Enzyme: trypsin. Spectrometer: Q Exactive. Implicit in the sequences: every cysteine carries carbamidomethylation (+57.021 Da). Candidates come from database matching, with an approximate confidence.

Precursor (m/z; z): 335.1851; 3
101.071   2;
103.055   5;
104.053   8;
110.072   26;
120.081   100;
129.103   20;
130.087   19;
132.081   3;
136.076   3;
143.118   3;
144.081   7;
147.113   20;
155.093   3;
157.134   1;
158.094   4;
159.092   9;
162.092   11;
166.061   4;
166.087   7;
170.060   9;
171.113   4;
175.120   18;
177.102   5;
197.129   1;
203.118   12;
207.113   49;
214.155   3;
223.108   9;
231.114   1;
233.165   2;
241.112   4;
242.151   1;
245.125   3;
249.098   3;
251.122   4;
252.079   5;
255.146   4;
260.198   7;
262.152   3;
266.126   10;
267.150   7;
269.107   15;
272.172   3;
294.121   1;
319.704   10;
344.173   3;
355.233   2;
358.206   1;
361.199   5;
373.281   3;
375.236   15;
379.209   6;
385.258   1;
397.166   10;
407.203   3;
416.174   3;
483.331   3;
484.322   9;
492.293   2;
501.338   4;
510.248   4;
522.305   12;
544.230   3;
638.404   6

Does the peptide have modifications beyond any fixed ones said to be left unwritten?
Modifications to report: none.

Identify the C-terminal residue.
Lysine, symbol K.

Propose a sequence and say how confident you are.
{"SFMHQLLK": "confident, 99%"}

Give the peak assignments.
101.071	Q immonium
104.053	M immonium
110.072	H immonium
120.081	F immonium
129.103	y1-H2O
130.087	y1-NH3
147.113	y1
207.113	a2
214.155	int QL-CO
241.112	int MH-CO
242.151	int QL
260.198	y2
266.126	int HQ
269.107	int MH
319.704	y5++
355.233	int QLL
373.281	y3
379.209	int HQL
397.166	int MHQ
416.174	int FMH
483.331	y4-H2O
492.293	int HQLL
501.338	y4
510.248	int MHQL
638.404	y5

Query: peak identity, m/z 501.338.
The peak at m/z 501.338 is y4: the last 4 residues (QLLK), charge 1+.

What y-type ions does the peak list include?
y1, y2, y3, y4 and y5.